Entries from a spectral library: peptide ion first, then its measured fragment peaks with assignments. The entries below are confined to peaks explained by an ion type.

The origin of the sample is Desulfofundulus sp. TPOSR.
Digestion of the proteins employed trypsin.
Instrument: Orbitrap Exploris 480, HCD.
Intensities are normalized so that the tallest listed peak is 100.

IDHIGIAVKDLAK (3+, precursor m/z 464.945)
110.072|66.4 (Imm-H),129.103|100.0 (y1-H2O),130.087|36.7 (y1-NH3),147.113|42.2 (y1)
201.125|25.3 (a2),229.118|14.4 (b2),331.237|13.2 (y3),338.185|36.4 (a3)
366.178|50.1 (b3),372.736|11.2 (y7++),388.908|38.5 (y11+++),427.252|19.9 (y12+++)
427.587|23.5 (y12+++ 13C),446.263|26.0 (y4),457.789|16.5 (y9++),479.264|11.7 (b4)
514.325|11.4 (y10++),531.803|14.6 (b10++),536.284|30.6 (b5),574.355|47.5 (y5)
582.861|27.3 (y11++),640.377|20.4 (y12++),649.359|26.5 (b6),673.427|29.0 (y6)
720.401|34.4 (b7),744.460|30.7 (y7),819.482|12.8 (b8),914.562|38.8 (y9)
1027.654|15.0 (y10)
Match confidence: 99%

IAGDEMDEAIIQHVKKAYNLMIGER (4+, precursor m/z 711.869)
102.055|54.0 (Imm-E),110.072|43.2 (Imm-H),136.076|59.6 (Imm-Y),157.134|100.0 (a2)
175.120|23.9 (y1),185.129|92.7 (b2),244.093|26.3 (AGD internal),361.187|21.0 (y3)
433.143|17.4 (GDEM internal),474.265|19.6 (y4),779.921|29.7 (y13++),787.089|19.7 (y20+++)
832.451|24.5 (y7),834.966|26.2 (y14-H2O++),843.969|21.0 (y14++),887.451|31.3 (y23+++)
887.783|65.9 (y23+++ 13C),900.505|58.8 (y15++),911.133|52.7 (y24+++),957.040|20.5 (y16++)
957.539|41.3 (y16++ 13C),992.563|39.8 (y17++),993.063|53.2 (y17++ 13C),1057.080|27.4 (y18++)
1066.556|22.9 (y9),1114.613|72.0 (y19++),1180.130|37.7 (y20++)
Match confidence: 99%